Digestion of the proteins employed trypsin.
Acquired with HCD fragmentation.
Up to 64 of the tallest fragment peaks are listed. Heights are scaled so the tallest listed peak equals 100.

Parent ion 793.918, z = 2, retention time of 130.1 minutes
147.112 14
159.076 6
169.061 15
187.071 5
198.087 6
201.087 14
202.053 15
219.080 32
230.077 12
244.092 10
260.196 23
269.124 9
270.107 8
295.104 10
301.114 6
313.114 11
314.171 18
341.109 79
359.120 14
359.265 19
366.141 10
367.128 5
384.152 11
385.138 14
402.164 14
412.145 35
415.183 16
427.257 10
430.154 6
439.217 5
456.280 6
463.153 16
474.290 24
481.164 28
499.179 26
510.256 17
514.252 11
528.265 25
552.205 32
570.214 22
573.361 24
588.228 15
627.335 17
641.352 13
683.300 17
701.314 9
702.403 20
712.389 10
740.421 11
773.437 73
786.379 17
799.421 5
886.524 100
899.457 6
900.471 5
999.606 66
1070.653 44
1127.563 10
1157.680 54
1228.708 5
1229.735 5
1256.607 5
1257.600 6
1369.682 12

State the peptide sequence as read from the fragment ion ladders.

Precursor neutral mass is 1585.821 Da (m/z 793.918, charge state 2+).

In the y series, reading runs from the C-terminus and begins at water plus a proton (19.018):
y1 147.112: +128.094 = K
y2 260.196: +113.084 = L/I
y3 359.265: +99.069 = V
y4 474.290: +115.025 = D
y5 573.361: +99.071 = V
y6 702.403: +129.042 = E
y7 773.437: +71.034 = A
y8 886.524: +113.087 = L/I
y9 999.606: +113.082 = L/I
y10 1070.653: +71.047 = A
y11 1157.680: +87.027 = S
y12 1228.708: +71.028 = A
Remainder from the last y ion to MH+: 358.12 = a gap (residues unknown)

With a proton (1.007) as the starting point, the b ladder from the N-terminus reads:
b ion 187.071: +186.064 = tentatively W, or A + D, or E + G, order unknown
b ion 244.092: +57.021 = G
b ion 359.120: +115.028 = D
b ion 430.154: +71.034 = A
b ion 588.228: +158.074 = tentatively A + S, or G + T, order unknown
b ion 701.314: +113.086 = L/I

Sequence with mass gaps: [186.064]GDASALLAEVDVLK. L stands for leucine or isoleucine, which have the same mass.

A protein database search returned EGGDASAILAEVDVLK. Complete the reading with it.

186.064 Da is EG, whose residues add up to 186.064.
Calculated mass 1585.820 Da; observed 1585.821 Da.

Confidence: 99%
Fragment ions:
147.112: y1
260.196: y2
359.265: y3
474.290: y4
573.361: y5
702.403: y6
773.437: y7
886.524: y8
999.606: y9
1070.653: y10
1157.680: y11
1228.708: y12
187.071: b2
244.092: b3
359.120: b4
430.154: b5
588.228: b7
701.314: b8
456.280: y4-H2O
169.061: b2-H2O
341.109: b4-H2O
412.145: b5-H2O
499.179: b6-H2O
570.214: b7-H2O
683.300: b8-H2O
159.076: a2
402.164: a5
201.087: int. AE
230.077: int. GGD
301.114: int. GGDA
314.171: int. LAE
415.183: int. AEVD
427.257: int. ILAE
Likely also present: AM[Oxidation]IEDLIFEAYEK [z=2] - b2 219.080, y3 439.217, y4 510.256, y9 1127.563, y10 1256.607, y11 1369.682